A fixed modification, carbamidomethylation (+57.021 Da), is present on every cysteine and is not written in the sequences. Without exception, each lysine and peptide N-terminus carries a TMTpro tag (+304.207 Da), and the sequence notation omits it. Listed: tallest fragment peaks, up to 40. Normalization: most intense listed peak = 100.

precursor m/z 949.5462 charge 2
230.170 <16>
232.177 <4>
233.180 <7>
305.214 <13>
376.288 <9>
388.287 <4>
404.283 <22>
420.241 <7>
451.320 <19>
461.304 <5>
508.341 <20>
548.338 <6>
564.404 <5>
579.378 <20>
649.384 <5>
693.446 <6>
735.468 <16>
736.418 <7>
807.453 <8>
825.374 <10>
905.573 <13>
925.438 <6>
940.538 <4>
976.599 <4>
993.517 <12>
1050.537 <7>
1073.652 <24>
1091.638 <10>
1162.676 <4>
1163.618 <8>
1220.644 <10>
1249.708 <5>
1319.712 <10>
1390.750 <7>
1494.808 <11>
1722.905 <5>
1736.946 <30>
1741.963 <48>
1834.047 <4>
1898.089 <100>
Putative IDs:
1. VGSTSAGEGLGVAGK, probability 99%
Elemental formula: C69[13C]14H142N18[15N]4O27 | Monoisotopic mass: 1897.0766 Da | Matched intensity: 66% | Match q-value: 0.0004 | Organism: Python bivittatus | Measured neutral mass: 1897.078 Da | Order not shown by the fragments: G7-E8
Ion assignments: tag ion (305.214); a1 (376.288); b1 (404.283); y1 (451.320); b2 (461.304); y2 (508.341); b3 (548.338); y3 (579.378); b4 (649.384); y5 (735.468); b5 (736.418); b6 (807.453); y7 (905.573); precursor-H2O^2 (940.538); b8 (993.517); b9 (1050.537); y9 (1091.638); y10 (1162.676); b10 (1163.618); b11 (1220.644); y11 (1249.708); b12 (1319.712); b13 (1390.750); y14 (1494.808); precursor (1898.089)

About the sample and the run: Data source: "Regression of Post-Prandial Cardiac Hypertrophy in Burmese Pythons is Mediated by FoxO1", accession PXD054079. The material is from Python bivittatus. Sample conditions: material: heart ventricle tissue; mixed: pooled feeding timepoints (TMT multiplex). Digest: trypsin. MS used: Q Exactive HF-X. Processing: isotope clusters collapsed and converted to charge 1; other peaks left as measured.